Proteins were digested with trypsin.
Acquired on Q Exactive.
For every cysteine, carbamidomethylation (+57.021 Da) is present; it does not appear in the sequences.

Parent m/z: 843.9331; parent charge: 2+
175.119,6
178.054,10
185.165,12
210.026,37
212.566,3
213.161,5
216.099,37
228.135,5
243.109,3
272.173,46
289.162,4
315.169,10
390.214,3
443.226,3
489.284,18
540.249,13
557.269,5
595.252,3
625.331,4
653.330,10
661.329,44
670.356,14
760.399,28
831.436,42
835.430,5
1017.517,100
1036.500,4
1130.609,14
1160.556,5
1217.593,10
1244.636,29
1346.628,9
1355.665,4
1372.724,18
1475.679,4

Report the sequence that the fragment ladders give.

The neutral mass of the precursor (m/z 843.9331, 2+) is 1685.852 Da.

y ions read from the C-terminal end; the starting point is water plus a proton (19.018):
y1 175.119: +156.101 = R
y2 289.162: +114.043 = N
y3 390.214: +101.052 = T
y4 489.284: +99.070 = V
y6 661.329: +172.045 = a mass that would fit D + G
y7 760.399: +99.070 = V
y8 831.436: +71.037 = A
y9 1017.517: +186.081 = W
y10 1130.609: +113.092 = L/I
y11 1244.636: +114.027 = N
MH+ minus the last y ion: 442.22 = unidentified residues

In the b series, reading runs from the N-terminus and begins at a proton (1.007):
b2 216.099: +215.092 = a mass that would fit N + T, or Q + S
b3 315.169: +99.070 = V
b4 443.226: +128.057 = Q
b5 557.269: +114.043 = N
b6 670.356: +113.087 = L/I

Partial sequence: <gap 215.092>VQNLWAV<gap 172.045>VTNR. L = Leu or Ile.

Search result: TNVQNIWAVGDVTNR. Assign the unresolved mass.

215.092 = TN (calculated 215.091)
172.045 = GD (calculated 172.048)
The whole peptide comes to 1685.849 Da, against 1685.852 measured.

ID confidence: 0.99
Assignments: 175.119: y1; 289.162: y2; 390.214: y3; 489.284: y4; 661.329: y6; 760.399: y7; 831.436: y8; 1017.517: y9; 1130.609: y10; 1244.636: y11; 1372.724: y12; 216.099: b2; 315.169: b3; 443.226: b4; 557.269: b5; 670.356: b6; 1355.665: y12-NH3; 540.249: b5-NH3; 653.330: b6-NH3; 835.430: precursor-NH3(2+); 228.135: internal VQ; 243.109: internal QN